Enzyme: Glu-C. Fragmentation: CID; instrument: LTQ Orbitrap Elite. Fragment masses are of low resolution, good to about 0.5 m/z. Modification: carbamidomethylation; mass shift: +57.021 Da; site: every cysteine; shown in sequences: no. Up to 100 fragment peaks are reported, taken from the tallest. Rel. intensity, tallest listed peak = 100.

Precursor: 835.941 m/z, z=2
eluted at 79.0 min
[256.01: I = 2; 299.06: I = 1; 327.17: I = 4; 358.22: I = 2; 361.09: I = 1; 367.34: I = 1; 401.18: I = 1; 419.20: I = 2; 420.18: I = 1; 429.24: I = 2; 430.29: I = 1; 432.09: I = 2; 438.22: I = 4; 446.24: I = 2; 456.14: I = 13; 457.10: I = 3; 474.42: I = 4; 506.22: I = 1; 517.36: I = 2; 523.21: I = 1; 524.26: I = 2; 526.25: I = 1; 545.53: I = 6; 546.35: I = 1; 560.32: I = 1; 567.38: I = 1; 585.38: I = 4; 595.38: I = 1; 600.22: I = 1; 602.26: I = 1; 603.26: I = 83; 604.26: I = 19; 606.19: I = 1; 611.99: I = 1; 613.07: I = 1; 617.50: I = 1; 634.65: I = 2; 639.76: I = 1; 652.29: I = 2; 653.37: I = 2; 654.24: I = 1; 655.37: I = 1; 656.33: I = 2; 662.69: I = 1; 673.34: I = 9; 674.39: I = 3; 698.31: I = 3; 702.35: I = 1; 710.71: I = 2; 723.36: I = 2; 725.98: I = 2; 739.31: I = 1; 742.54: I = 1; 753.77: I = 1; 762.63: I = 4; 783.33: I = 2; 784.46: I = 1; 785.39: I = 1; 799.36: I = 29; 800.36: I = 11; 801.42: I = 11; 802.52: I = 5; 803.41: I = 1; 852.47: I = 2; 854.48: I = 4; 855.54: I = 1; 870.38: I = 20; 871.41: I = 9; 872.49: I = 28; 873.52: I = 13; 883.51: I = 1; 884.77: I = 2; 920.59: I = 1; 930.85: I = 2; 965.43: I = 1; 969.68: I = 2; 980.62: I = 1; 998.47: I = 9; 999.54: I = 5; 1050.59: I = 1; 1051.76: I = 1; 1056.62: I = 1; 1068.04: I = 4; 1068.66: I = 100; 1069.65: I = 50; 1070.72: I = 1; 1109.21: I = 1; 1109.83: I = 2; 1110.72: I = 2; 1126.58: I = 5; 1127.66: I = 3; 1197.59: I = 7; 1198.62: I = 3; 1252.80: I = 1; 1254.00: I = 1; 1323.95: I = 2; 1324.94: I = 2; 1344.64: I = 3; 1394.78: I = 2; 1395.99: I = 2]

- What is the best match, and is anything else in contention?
  ALAAFAQKAPVPSAAEE
Confidence in the match: 0.99

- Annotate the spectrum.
  327.17 -> b4+, 456.14 -> b5-H2O+, 457.10 -> b5-H2O+ 13C, 474.42 -> b5+, 585.38 -> y6-H2O+, 603.26 -> y6+, 604.26 -> y6+ 13C, 656.33 -> b7-NH3+, 673.34 -> b7+, 674.39 -> b7+ 13C, 783.33 -> b8-H2O+, 799.36 -> y8+, 800.36 -> y8+ 13C, 801.42 -> b8+, 802.52 -> b8+ 13C, 854.48 -> b9-H2O+, 870.38 -> y9+, 871.41 -> y9+ 13C, 872.49 -> b9+, 873.52 -> b9+ 13C, 998.47 -> y10+, 999.54 -> y10+ 13C, 1068.66 -> b11+, 1069.65 -> b11+ 13C, 1126.58 -> y11+, 1127.66 -> y11+ 13C, 1197.59 -> y12+, 1198.62 -> y12+ 13C, 1344.64 -> y13+, 1394.78 -> b15+

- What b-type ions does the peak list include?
  b4, b5, b7, b8, b9, b11 and b15.

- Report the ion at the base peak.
  The ion at m/z 1068.66 is b11+, corresponding to the first 11 residues (ALAAFAQKAPV), charge 1+.

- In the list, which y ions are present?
  y6, y8, y9, y10, y11, y12 and y13.

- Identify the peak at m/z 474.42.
  m/z 474.42: b5+, the first 5 residues (ALAAF), charge 1+.